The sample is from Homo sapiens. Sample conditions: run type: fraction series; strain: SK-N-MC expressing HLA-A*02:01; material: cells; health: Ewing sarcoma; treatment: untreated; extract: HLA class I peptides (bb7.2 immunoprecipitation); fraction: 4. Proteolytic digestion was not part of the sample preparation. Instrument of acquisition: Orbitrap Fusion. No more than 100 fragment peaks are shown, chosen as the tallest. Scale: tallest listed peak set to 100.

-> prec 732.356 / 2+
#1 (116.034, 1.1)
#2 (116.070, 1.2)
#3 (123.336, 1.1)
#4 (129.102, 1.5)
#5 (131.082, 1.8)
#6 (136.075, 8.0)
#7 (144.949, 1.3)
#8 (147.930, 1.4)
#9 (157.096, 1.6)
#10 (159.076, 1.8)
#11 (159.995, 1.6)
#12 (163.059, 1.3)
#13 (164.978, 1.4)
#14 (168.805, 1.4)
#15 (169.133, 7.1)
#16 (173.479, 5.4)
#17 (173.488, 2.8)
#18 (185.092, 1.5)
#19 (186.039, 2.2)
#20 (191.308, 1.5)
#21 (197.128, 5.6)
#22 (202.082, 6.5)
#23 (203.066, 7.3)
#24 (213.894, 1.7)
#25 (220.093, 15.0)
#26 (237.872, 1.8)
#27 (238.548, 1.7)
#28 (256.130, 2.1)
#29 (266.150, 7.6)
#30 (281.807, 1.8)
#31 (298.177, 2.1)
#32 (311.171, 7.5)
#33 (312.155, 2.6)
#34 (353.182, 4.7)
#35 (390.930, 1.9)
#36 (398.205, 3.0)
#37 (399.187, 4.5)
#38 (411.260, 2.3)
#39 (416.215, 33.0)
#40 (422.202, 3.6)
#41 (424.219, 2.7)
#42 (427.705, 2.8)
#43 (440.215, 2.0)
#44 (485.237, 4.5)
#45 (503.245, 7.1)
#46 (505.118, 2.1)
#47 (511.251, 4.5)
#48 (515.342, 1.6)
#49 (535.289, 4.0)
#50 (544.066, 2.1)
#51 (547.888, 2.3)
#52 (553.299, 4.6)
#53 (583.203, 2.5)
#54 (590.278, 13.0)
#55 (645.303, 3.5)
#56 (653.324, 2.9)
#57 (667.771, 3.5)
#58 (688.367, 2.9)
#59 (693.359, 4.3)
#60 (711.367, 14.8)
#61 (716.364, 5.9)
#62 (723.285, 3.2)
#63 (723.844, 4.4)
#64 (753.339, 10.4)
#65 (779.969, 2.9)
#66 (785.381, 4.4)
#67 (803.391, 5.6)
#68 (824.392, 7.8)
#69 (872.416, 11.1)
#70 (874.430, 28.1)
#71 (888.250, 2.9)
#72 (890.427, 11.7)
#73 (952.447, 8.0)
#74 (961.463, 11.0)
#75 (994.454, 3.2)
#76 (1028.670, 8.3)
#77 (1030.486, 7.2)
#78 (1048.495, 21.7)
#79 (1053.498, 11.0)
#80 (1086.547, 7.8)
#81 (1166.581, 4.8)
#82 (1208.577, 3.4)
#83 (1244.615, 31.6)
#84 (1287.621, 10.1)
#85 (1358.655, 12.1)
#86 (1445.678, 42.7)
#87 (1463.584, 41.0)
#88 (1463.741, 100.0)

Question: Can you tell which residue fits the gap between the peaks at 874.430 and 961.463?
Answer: The gap is 87.033, which matches serine (S), residue mass 87.032.

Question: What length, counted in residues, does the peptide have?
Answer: A total of 15 residues.

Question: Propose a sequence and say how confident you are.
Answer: SAPPASSLYSSPVNS
Certainty: very strong, 99%

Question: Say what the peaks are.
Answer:
131.082: a2
136.075: immonium Y
157.096: internal SP-CO
159.076: b2
169.133: internal PV-CO
185.092: internal SP
197.128: internal PV
202.082: y2-H2O
203.066: y2-NH3
220.093: y2
256.130: b3
266.150: internal APP
311.171: internal PVN
353.182: b4
398.205: y4-H2O
399.187: y4-NH3
416.215: y4
424.219: b5
440.215: internal PPASS
485.237: y5-H2O
503.245: y5
511.251: b6
553.299: internal PPASSL
590.278: y6
693.359: b8-H2O
711.367: b8
723.844: precursor-NH3++
753.339: y7
874.430: b9
961.463: b10
1030.486: b11-H2O
1048.495: b11
1208.577: y12
1244.615: b13
1287.621: y13-H2O
1358.655: b14